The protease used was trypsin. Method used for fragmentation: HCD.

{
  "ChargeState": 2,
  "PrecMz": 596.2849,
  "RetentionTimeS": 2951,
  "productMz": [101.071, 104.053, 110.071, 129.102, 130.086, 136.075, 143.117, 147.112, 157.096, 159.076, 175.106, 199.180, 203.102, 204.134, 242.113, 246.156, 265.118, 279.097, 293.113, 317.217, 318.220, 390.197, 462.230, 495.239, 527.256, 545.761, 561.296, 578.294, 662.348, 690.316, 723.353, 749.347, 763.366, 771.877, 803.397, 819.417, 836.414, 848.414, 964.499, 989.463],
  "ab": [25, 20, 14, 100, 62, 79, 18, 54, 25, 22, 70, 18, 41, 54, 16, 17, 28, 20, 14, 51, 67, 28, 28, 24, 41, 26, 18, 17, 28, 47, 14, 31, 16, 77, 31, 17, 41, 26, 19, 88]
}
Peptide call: NTQVMDENLK
Probability: 90%
Alternatives: n/a
Share of listed intensity explained: 22%; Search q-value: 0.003; Neutral mass: 1190.555 Da; Residues whose order the peaks leave open: N1-Q3, M5-L9
Ions assigned: 101.07 = Q immonium | 104.05 = M immonium | 129.10 = y1-H2O+ | 130.09 = y1-NH3+ | 147.11 = y1+ | 749.35 = y6+ | 848.41 = y7+